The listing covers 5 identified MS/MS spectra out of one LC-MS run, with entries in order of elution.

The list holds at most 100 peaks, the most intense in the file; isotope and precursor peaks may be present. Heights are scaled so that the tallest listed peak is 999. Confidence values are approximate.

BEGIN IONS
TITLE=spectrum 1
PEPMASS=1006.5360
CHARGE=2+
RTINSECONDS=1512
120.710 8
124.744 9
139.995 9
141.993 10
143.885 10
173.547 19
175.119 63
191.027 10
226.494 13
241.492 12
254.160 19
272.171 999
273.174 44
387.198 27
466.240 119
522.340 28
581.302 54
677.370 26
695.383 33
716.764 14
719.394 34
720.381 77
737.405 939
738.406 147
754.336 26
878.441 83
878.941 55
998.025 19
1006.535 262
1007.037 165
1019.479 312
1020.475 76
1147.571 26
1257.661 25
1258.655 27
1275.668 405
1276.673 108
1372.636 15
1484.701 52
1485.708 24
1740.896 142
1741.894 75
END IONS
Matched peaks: y_1 175.12, y_2 272.17, y_3 387.20, y_6 737.41, y_17 2+ 878.44, b_5 522.34, b_13 1275.67, b_17 1740.90, y_2-H2O 254.16, y_6-H2O 719.39, y_6-NH3 720.38, b_13-H2O 1257.66, parent-NH3 2+ 998.03, parent 2+ 1006.54, int. DPPR 466.24, y_2 iso1 273.17, y_6 iso1 738.41, y_17 2+ iso1 878.94, parent 2+ iso1 1007.04, b_13-H2O iso1 1258.66, b_13 iso1 1276.67, b_17 iso1 1741.89
Call: KKPPAPAGNGELDPPRDPR, probability 90%
Modifications: none | Matched intensity: 84% | Bonds covered: 6 of 18 | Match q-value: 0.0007

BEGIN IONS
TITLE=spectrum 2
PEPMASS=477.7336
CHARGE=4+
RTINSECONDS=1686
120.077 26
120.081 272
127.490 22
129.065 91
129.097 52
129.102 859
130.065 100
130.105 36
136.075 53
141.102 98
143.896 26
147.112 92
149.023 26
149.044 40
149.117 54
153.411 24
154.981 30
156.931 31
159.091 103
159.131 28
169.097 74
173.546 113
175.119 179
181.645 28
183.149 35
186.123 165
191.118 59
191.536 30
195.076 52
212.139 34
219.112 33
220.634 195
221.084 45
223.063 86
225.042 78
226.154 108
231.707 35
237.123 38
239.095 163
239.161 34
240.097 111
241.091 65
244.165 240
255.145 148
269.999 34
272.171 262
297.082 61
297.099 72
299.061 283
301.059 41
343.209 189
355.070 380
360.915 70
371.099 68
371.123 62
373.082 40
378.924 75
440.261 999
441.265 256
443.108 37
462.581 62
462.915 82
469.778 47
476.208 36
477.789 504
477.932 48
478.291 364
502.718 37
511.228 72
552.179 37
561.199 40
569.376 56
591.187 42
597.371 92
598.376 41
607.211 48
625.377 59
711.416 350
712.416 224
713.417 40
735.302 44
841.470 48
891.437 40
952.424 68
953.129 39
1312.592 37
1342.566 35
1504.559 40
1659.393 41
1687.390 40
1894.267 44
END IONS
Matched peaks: y_1 175.12, y_2 272.17, y_3 343.21, y_4 440.26, y_4 2+ 220.63, y_6 625.38, b_5 607.21, b_6 735.30, y_2-NH3 255.15, y_8-H2O 841.47, F immonium 120.08, W immonium 159.09, y_4 iso1 441.27
Call: [Gln->pyro-Glu]-QQDDHKGWAFSGKPAPR, probability 90%
Modifications: cyclisation to pyroglutamate on the N-terminus | Matched intensity: 28% | Bonds covered: 7 of 16 | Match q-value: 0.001

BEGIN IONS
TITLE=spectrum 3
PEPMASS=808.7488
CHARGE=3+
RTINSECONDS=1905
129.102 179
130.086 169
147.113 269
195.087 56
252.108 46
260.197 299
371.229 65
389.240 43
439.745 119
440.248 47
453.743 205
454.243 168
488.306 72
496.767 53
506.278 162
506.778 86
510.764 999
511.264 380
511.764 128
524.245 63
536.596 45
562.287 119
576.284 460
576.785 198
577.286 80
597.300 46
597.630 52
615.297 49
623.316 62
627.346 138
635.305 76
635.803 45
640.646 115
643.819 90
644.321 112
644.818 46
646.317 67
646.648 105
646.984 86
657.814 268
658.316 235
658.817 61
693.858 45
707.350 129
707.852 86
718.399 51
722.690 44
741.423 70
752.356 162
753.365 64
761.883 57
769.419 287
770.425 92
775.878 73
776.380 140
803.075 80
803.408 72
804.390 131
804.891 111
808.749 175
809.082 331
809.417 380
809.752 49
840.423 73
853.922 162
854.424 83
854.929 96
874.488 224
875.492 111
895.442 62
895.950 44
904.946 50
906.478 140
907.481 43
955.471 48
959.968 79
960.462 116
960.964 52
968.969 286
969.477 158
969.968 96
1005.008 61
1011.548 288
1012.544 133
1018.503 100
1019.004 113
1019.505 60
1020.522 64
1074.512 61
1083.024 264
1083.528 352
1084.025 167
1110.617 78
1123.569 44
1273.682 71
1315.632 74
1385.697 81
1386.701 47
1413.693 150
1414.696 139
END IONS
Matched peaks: y_1 147.11, y_2 260.20, y_3 389.24, y_4 488.31, y_6 718.40, y_8 874.49, y_9 1011.55, y_9 2+ 506.28, y_10 1110.62, y_11 1273.68, b_5 627.35, b_7 769.42, b_8 906.48, b_8 2+ 453.74, b_9 1020.52, b_9 2+ 510.76, b_10 2+ 576.28, b_11 2+ 657.81, b_12 1413.69, b_12 2+ 707.35, b_13 2+ 775.88, b_14 2+ 804.39, b_15 2+ 853.92, b_17 2+ 968.97, b_18 2+ 1018.50, b_19 2+ 1083.02, y_1-H2O 129.10, y_1-NH3 130.09, y_3-H2O 371.23, y_12-H2O 2+ 693.86, b_16-H2O 2+ 895.44, b_17-H2O 2+ 959.97, b_17-NH3 2+ 960.46, b_19-NH3 2+ 1074.51, a_7 741.42, a_12 1385.70, parent-NH3 3+ 803.08, parent 3+ 808.75, int. HG 195.09, int. HN 252.11, b_8 2+ iso1 454.24, y_9 2+ iso1 506.78, b_9 2+ iso1 511.26, b_9 2+ iso2 511.76, b_10 2+ iso1 576.79, b_10 2+ iso2 577.29, b_11 2+ iso1 658.32, b_11 2+ iso2 658.82, b_12 2+ iso1 707.85, b_7 iso1 770.43, parent-NH3 3+ iso1 803.41, b_14 2+ iso1 804.89, parent 3+ iso1 809.08, parent 3+ iso2 809.42, parent 3+ iso3 809.75, b_15 2+ iso1 854.42, b_15 2+ iso2 854.93, y_8 iso1 875.49, b_16-H2O 2+ iso1 895.95, b_8 iso1 907.48, b_17-NH3 2+ iso1 960.96, b_17 2+ iso1 969.48, y_9 iso1 1012.54, b_18 2+ iso1 1019.00, b_18 2+ iso2 1019.51, b_19 2+ iso1 1083.53, b_19 2+ iso2 1084.03, a_12 iso1 1386.70, b_12 iso1 1414.70
Call: IIREDAAHNMYVHGVTEVEIK, probability 99%
Modifications: none | Matched intensity: 82% | Bonds covered: 14 of 20 | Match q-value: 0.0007

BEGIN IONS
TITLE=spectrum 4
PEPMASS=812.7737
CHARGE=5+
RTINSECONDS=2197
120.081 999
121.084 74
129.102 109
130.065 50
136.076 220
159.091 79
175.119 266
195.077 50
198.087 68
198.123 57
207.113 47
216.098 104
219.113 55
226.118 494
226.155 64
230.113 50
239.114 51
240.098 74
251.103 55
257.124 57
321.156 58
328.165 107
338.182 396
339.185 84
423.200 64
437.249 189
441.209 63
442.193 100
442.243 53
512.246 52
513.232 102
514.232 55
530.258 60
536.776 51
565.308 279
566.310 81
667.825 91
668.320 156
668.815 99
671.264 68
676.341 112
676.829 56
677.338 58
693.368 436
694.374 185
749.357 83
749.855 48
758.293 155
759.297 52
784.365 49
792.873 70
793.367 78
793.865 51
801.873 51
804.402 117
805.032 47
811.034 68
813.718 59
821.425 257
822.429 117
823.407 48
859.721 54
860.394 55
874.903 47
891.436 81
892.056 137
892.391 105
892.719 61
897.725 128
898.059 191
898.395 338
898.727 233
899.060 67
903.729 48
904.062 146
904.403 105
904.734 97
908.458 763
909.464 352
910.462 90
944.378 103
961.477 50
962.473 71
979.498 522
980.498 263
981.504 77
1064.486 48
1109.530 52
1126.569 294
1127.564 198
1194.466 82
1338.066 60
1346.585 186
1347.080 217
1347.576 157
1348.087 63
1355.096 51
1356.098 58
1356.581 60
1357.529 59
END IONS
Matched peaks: y_1 175.12, y_2 338.18, y_3 437.25, y_4 565.31, y_5 693.37, y_6 821.43, y_7 908.46, y_8 979.50, y_9 1126.57, y_11 2+ 676.34, b_2 216.10, b_4 2+ 230.11, b_5 530.26, b_12 2+ 676.83, b_14 2+ 801.87, b_23 2+ 1355.10, b_23 3+ 903.73, y_2-NH3 321.16, y_6-NH3 804.40, y_7-NH3 891.44, y_8-H2O 961.48, y_8-NH3 962.47, y_9-NH3 1109.53, b_2-H2O 198.09, b_4-H2O 441.21, b_4-NH3 442.19, b_5-H2O 512.25, b_5-NH3 513.23, b_10-H2O 2+ 536.78, b_12-H2O 2+ 667.83, b_12-NH3 2+ 668.32, b_13-H2O 2+ 749.36, b_14-H2O 2+ 792.87, b_14-NH3 2+ 793.37, b_23-NH3 2+ 1346.59, int. PQ-CO 198.12, int. FA 219.11, int. PQ 226.12, int. PK 226.16, int. HT 239.11, int. YS 251.10, int. QQ 257.12, F immonium 120.08, Y immonium 136.08, W immonium 159.09, F immonium iso1 121.08, y_2 iso1 339.19, b_5-NH3 iso1 514.23, y_4 iso1 566.31, b_12-NH3 2+ iso1 668.82, y_5 iso1 694.37, b_13-H2O 2+ iso1 749.86, b_14-NH3 2+ iso1 793.87, y_6 iso1 822.43, b_23 3+ iso1 904.06, b_23 3+ iso2 904.40, b_23 3+ iso3 904.73, y_7 iso1 909.46, y_7 iso2 910.46, y_8 iso1 980.50, y_8 iso2 981.50, y_9 iso1 1127.56, b_23-NH3 2+ iso1 1347.08, b_23-NH3 2+ iso2 1347.58, b_23-NH3 2+ iso3 1348.09
Call: QSKDAPKSFTFDYSYWSHTSTEDPQFASQQQVYR, probability 90%
Modifications: none | Matched intensity: 77% | Bonds covered: 15 of 33 | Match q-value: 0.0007

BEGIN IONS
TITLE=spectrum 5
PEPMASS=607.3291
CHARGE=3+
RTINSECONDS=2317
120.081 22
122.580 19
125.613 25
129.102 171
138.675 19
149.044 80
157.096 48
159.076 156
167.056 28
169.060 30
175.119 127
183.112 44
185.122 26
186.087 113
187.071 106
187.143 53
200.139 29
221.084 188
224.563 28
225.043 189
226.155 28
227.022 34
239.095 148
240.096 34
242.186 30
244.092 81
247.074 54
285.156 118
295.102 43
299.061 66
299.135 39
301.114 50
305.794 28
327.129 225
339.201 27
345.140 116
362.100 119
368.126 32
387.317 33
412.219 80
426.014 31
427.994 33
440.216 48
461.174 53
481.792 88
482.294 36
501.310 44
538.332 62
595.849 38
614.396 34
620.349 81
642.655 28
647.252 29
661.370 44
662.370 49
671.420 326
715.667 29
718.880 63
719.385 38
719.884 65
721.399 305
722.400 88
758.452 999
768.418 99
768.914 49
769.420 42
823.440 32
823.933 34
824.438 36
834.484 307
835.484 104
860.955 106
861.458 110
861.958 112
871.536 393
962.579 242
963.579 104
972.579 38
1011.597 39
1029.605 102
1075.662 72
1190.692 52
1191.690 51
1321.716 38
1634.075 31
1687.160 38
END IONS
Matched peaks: y_1 175.12, y_5 620.35, y_6 721.40, y_7 834.48, y_8 962.58, y_8 2+ 481.79, y_9 1075.66, y_9 2+ 538.33, y_10 1190.69, y_10 2+ 595.85, y_11 1321.72, y_11 2+ 661.37, y_12 2+ 718.88, y_13 2+ 768.42, y_15 2+ 860.96, b_2 157.10, b_3 285.16, b_15 2+ 823.44, a_2 129.10, int. DMD 362.10, int. VDMD 461.17, F immonium 120.08, y_8 2+ iso1 482.29, y_12 2+ iso1 719.39, y_12 2+ iso2 719.88, y_6 iso1 722.40, y_13 2+ iso1 768.91, y_13 2+ iso2 769.42, y_7 iso1 835.48, y_15 2+ iso1 861.46, y_15 2+ iso2 861.96, y_8 iso1 963.58, y_10 iso1 1191.69
Call: VGQVDMDIKLTGQFIR, probability 99%
Modifications: none | Matched intensity: 40% | Bonds covered: 12 of 15 | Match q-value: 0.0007

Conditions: For digestion, trypsin was used. Spectra were acquired on Orbitrap Fusion.